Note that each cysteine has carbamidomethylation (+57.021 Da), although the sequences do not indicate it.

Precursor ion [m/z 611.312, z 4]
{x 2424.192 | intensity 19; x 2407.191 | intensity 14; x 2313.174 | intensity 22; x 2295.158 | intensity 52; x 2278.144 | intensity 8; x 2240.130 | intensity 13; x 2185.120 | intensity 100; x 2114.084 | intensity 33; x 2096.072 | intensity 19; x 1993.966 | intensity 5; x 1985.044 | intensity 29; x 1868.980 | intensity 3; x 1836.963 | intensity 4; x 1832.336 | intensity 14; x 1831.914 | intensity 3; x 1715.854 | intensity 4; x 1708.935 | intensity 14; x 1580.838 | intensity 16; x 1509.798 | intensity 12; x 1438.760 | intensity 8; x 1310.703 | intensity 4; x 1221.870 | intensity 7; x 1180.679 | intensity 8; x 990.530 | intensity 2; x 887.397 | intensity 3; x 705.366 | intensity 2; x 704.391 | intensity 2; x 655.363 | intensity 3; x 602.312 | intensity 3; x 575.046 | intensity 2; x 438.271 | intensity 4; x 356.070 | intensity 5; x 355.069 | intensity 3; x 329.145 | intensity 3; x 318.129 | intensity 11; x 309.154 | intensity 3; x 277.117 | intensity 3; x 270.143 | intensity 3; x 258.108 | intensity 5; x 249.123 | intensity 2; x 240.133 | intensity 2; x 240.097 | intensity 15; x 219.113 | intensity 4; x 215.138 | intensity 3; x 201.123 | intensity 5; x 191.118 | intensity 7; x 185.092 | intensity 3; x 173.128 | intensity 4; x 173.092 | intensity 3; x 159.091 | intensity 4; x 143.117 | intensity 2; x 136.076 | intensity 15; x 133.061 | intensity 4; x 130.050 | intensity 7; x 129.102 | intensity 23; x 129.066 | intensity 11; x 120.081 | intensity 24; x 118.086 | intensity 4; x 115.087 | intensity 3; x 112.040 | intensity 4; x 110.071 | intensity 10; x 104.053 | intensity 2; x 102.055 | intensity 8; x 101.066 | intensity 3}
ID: [Acetyl]-SQAEFEKAAEEVRHLKTKPSD
Estimated confidence: confident
Also possible: none found
Modifications: acetylation on the N-terminus
Theoretical neutral mass: 2441.2187 Da
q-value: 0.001
Neutral mass: 2441.219 Da
Order taken from the database: F5-E6, V12-K18, P19-D21
Assignments:
{x 2424.192 | intensity 19 | ion n/a; x 2407.191 | intensity 14 | ion n/a; x 2313.174 | intensity 22 | ion y20; x 2295.158 | intensity 52 | ion y20-H2O; x 2278.144 | intensity 8 | ion n/a; x 2240.130 | intensity 13 | ion n/a; x 2185.120 | intensity 100 | ion y19; x 2114.084 | intensity 33 | ion y18; x 2096.072 | intensity 19 | ion y18-H2O; x 1993.966 | intensity 5 | ion n/a; x 1985.044 | intensity 29 | ion y17; x 1868.980 | intensity 3 | ion n/a; x 1836.963 | intensity 4 | ion n/a; x 1832.336 | intensity 14 | ion n/a; x 1831.914 | intensity 3 | ion n/a; x 1715.854 | intensity 4 | ion n/a; x 1708.935 | intensity 14 | ion y15; x 1580.838 | intensity 16 | ion y14; x 1509.798 | intensity 12 | ion y13; x 1438.760 | intensity 8 | ion y12; x 1310.703 | intensity 4 | ion n/a; x 1221.870 | intensity 7 | ion n/a; x 1180.679 | intensity 8 | ion y10; x 990.530 | intensity 2 | ion n/a; x 887.397 | intensity 3 | ion n/a; x 705.366 | intensity 2 | ion y18(3+); x 704.391 | intensity 2 | ion n/a; x 655.363 | intensity 3 | ion y11(2+); x 602.312 | intensity 3 | ion n/a; x 575.046 | intensity 2 | ion n/a; x 438.271 | intensity 4 | ion n/a; x 356.070 | intensity 5 | ion n/a; x 355.069 | intensity 3 | ion n/a; x 329.145 | intensity 3 | ion b3; x 318.129 | intensity 11 | ion y3; x 309.154 | intensity 3 | ion n/a; x 277.117 | intensity 3 | ion internal-EF; x 270.143 | intensity 3 | ion n/a; x 258.108 | intensity 5 | ion b2; x 249.123 | intensity 2 | ion internal-EF-CO; x 240.133 | intensity 2 | ion n/a; x 240.097 | intensity 15 | ion b2-H2O; x 219.113 | intensity 4 | ion n/a; x 215.138 | intensity 3 | ion n/a; x 201.123 | intensity 5 | ion n/a; x 191.118 | intensity 7 | ion n/a; x 185.092 | intensity 3 | ion internal-PS; x 173.128 | intensity 4 | ion n/a; x 173.092 | intensity 3 | ion n/a; x 159.091 | intensity 4 | ion n/a; x 143.117 | intensity 2 | ion n/a; x 136.076 | intensity 15 | ion n/a; x 133.061 | intensity 4 | ion n/a; x 130.050 | intensity 7 | ion b1; x 129.102 | intensity 23 | ion n/a; x 129.066 | intensity 11 | ion n/a; x 120.081 | intensity 24 | ion Imm-F; x 118.086 | intensity 4 | ion n/a; x 115.087 | intensity 3 | ion n/a; x 112.040 | intensity 4 | ion n/a; x 110.071 | intensity 10 | ion Imm-H; x 104.053 | intensity 2 | ion n/a; x 102.055 | intensity 8 | ion a1; x 101.066 | intensity 3 | ion n/a}

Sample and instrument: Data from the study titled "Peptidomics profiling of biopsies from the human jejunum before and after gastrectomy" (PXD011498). The sample under study is from Homo sapiens. Digestion: none; peptides measured without protease treatment. Run on Q Exactive.